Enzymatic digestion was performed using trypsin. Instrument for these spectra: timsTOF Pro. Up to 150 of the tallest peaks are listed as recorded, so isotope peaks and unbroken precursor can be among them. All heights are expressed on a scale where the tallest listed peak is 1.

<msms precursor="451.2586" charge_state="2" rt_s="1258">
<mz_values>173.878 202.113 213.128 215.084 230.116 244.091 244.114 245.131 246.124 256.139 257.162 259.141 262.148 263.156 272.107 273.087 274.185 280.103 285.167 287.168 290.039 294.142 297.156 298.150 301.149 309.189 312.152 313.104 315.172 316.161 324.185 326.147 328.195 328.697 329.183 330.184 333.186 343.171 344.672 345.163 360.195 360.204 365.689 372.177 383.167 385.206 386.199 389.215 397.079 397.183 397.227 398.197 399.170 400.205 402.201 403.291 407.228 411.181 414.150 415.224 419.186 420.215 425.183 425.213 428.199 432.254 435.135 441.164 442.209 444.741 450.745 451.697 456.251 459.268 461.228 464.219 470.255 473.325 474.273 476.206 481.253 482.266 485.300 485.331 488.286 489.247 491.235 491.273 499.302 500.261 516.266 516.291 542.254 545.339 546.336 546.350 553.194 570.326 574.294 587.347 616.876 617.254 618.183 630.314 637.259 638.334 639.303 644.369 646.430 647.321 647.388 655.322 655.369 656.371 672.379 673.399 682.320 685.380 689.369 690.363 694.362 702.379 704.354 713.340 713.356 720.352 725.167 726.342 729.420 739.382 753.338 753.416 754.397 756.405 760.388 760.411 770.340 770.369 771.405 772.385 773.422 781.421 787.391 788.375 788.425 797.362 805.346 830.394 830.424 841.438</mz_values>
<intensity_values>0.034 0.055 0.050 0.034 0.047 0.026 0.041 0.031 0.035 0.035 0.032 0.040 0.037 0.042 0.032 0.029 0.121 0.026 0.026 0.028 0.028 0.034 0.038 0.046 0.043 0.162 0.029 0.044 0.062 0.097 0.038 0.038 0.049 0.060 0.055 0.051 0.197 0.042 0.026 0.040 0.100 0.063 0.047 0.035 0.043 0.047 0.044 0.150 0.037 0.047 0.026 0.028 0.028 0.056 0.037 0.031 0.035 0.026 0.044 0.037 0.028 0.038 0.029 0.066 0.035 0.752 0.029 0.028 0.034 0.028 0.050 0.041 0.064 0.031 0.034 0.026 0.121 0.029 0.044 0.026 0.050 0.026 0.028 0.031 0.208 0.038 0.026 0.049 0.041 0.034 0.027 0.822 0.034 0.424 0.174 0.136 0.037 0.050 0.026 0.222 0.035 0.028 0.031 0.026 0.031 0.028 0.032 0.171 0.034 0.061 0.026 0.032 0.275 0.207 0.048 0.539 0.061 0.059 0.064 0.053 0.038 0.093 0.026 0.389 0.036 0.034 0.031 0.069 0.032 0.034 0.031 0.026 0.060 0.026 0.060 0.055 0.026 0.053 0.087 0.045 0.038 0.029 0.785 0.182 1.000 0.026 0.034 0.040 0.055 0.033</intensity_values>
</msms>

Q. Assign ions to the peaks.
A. y(2)+ 262.148; y(3)-H2O+ 315.172; y(3)-NH3+ 316.161; y(6)-H2O++ 328.195; a(3)+ 329.183; y(3)+ 333.186; y(7)-NH3++ 386.199; y(4)-NH3+ 415.224; y(4)+ 432.254; b(4)+ 470.255; y(5)+ 545.339; y(6)+ 673.399; y(7)-NH3+ 771.405; y(7)+ 788.425

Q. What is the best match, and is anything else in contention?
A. IDQIVASR (99%)

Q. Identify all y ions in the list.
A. y2, y3, y4, y5, y6 and y7.

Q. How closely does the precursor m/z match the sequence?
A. We calculate m/z 451.2587, so the error is -0.3 ppm.

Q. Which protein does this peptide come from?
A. Membrane permease (CCNA_02971, A0A0H3CB40), residues 160 to 167.

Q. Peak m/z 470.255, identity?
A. Assignment for m/z 470.255: b(4)+, i.e. the first 4 residues (IDQI), charge 1+.